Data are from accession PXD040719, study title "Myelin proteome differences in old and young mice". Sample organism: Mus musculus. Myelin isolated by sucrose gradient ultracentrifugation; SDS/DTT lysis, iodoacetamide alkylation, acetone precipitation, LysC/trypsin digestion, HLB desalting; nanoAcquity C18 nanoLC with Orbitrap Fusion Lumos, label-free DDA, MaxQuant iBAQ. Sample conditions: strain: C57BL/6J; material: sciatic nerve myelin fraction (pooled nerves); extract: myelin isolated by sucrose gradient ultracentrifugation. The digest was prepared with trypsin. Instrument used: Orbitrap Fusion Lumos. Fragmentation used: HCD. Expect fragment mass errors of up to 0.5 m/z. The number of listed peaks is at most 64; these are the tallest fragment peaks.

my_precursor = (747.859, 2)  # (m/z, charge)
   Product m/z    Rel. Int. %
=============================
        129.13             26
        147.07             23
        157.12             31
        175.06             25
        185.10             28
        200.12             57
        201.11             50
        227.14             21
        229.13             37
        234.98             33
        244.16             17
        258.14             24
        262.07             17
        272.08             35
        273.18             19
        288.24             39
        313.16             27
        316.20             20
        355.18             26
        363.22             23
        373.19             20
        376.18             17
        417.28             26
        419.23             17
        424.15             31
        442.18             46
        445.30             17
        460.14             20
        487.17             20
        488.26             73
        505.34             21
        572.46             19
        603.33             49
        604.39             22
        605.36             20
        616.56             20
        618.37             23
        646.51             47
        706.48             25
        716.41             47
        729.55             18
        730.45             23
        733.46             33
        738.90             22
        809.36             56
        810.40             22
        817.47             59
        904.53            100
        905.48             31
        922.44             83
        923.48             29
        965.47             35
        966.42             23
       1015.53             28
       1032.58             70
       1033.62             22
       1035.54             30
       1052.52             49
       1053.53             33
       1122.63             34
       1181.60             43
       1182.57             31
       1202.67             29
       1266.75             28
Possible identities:
#1 VESM(+15.99)QSTLDAEIR [firm]
Modifications: oxidation on M4; Elemental formula: C60H103N17O25S; Theoretical neutral mass: 1493.7032 Da; Bond coverage: 11 of 12; Neutral mass: 1493.703 Da; Termini: one end was not made by the enzyme
Peak identities:
157.12 y1-H2O+
175.06 y1+
229.13 b2+
288.24 y2+
316.20 b3+
417.28 y3+
445.30 b4-H2O+
488.26 y4+
603.33 y5+
604.39 y5+ 13C
716.41 y6+
738.90 precursor-H2O++
817.47 y7+
904.53 y8+
905.48 y8+ 13C
1015.53 y9-NH3+
1032.58 y9+
1033.62 y9+ 13C
1266.75 y11+